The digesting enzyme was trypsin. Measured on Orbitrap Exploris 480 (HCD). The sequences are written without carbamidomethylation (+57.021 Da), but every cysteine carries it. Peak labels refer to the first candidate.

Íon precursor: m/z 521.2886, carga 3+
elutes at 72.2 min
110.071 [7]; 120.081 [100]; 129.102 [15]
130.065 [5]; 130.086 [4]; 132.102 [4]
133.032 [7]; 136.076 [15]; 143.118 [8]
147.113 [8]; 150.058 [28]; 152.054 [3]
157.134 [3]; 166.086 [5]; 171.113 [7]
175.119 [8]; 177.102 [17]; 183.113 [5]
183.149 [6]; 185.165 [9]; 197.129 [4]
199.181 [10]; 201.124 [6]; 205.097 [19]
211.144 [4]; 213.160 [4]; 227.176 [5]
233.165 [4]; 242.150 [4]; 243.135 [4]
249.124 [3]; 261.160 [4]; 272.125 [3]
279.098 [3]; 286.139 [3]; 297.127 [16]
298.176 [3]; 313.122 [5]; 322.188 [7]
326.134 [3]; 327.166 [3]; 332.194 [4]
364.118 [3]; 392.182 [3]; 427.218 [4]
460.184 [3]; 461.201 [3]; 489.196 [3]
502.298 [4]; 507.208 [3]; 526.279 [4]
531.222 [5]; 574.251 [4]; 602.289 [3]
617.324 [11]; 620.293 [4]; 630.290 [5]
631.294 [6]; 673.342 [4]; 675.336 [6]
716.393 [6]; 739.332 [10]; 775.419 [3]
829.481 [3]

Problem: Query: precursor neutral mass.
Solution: Using (m/z − 1.00728) × 3, the mass is 1560.844 Da.

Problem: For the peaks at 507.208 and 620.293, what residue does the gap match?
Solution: A difference of 113.085 is observed; it matches leucine or isoleucine (L/I), residue mass 113.084.

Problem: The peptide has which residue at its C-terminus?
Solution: K (lysine).

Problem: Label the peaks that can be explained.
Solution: 147.113 is y1 +K | 332.194 is y3 +NA | 502.298 is y5 +AV | 617.324 is y6 +D | 716.393 is y7 +V | 829.481 is y8 +I | 507.208 is b4 | 620.293 is b5 +L | 129.102 is y1-H2O | 130.086 is y1-NH3 | 326.134 is b3-H2O | 489.196 is b4-H2O | 201.124 is a2 | 136.076 is imm(Y)

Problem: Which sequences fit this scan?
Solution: EVDYLIIVDAVNAK
Posterior probability: 99%

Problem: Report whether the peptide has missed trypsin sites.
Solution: There are none.